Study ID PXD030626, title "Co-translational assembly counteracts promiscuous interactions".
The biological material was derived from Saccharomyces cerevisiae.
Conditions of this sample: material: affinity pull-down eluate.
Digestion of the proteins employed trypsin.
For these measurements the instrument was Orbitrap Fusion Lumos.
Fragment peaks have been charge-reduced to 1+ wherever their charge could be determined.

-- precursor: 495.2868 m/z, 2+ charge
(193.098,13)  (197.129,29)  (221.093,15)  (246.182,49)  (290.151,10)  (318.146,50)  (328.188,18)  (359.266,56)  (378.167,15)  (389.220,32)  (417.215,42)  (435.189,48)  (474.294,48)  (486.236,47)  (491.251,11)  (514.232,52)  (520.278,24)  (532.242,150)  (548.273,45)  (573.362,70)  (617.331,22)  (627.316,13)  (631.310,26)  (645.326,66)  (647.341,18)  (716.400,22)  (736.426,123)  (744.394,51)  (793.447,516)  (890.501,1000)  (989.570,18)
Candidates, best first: {"VPGYVDIVK": "very high, 99%"}
Modified residues: none; Monoisotopic mass: 988.5593 Da; Precursor mass error: -0.3 ppm; Bond coverage: 7 of 8; Neutral mass: 988.559 Da; Specificity: one end was not made by the enzyme; Order taken from the database: V8-K9
Fragment annotation: 193.098 = int GY-CO | 197.129 = b2+ | 221.093 = int GY | 246.182 = y2+ | 318.146 = int PGY | 328.188 = int VDI | 359.266 = y3+ | 378.167 = int YVD | 389.220 = a4+ | 417.215 = b4+ | 435.189 = int GYVD | 474.294 = y4+ | 491.251 = int YVDI | 532.242 = int PGYVD | 573.362 = y5+ | 631.310 = b6+ | 645.326 = int PGYVDI | 716.400 = a7+ | 736.426 = y6+ | 744.394 = b7+ | 793.447 = y7+ | 890.501 = y8+ | 989.570 = p+